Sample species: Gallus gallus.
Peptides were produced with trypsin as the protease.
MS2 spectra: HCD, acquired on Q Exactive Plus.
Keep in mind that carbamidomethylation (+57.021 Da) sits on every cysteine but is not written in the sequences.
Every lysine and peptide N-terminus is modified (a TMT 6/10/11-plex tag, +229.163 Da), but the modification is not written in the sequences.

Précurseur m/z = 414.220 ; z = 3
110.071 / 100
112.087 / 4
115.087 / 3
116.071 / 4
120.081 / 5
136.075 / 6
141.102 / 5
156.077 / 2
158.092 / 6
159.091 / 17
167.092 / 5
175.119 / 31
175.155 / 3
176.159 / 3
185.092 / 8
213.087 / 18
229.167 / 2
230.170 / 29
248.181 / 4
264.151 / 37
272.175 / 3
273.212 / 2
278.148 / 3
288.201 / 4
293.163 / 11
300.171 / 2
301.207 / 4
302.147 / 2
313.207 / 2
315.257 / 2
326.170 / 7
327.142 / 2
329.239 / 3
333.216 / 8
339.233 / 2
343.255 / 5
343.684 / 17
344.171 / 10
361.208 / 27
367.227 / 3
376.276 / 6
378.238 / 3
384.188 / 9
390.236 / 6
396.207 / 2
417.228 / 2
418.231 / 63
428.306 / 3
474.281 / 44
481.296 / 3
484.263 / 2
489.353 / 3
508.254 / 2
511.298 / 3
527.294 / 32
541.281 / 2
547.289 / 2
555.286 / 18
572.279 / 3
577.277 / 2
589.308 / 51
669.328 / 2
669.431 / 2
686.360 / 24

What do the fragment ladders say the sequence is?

The uncharged mass of the precursor at m/z 414.220 (3+) is 1239.638 Da.

y ions, from the C-terminus, starting at water plus a proton (19.018):
y1 175.119: +156.101 = R
y3 474.281: +299.162 = a gap that fits L/I + W (order open)
y4 589.308: +115.027 = D
y5 686.360: +97.052 = P
Between the last y ion and the whole peptide (MH+): 554.29 = an unassigned stretch

From the N-terminus, the b series, with one proton (1.007) as its origin:
b1 361.208: +360.201 = M with the terminal +229.16
b2 418.231: +57.023 = G
b3 555.286: +137.055 = H

Reading, N- to C-terminus: MGHPD<299.162>R (unresolved stretches are given as masses).

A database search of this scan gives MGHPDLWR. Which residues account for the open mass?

299.162 Da is LW, whose residues add up to 299.163.
The peptide's calculated mass is 1239.639 Da.

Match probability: 99%
What each peak is: imm(H) = 110.071, imm(R-NH3) = 112.087, y1-NH3 = 158.092, imm(W) = 159.091, y1 = 175.119, internal-PD-CO = 185.092, internal-PD = 213.087, intact tag = 230.170, internal-LW-CO = 272.175, b3++ = 278.148, internal-LW = 300.171, internal-PDL = 326.170, a1 = 333.216, y5++ = 343.684, y2-NH3 = 344.171, b1 = 361.208, b5++ = 384.188, a2 = 390.236, b2 = 418.231, y3 = 474.281, a3 = 527.294, b3 = 555.286, y4-NH3 = 572.279, y4 = 589.308, y5-NH3 = 669.328, y5 = 686.360